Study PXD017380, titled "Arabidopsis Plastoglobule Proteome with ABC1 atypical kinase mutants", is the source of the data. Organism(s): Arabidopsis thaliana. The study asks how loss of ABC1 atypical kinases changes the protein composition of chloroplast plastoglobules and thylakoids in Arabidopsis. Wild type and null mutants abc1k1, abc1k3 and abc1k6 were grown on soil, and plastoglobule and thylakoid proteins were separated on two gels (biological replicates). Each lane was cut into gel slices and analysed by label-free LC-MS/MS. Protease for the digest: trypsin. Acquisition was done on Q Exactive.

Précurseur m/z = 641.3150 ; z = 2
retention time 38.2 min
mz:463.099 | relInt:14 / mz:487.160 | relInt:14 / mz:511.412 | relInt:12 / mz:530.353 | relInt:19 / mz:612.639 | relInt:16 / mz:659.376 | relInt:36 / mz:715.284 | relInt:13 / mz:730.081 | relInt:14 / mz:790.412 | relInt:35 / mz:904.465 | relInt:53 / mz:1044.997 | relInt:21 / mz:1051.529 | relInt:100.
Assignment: TEFNMEEILR (90%)
Modifications: none; Formula: C55H88N14O19S; Monoisotopic mass: 1280.6071 Da; Explained intensity: 64%; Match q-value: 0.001
Identified fragments:
y5 659.376
y6 790.412
y7 904.465
y8 1051.529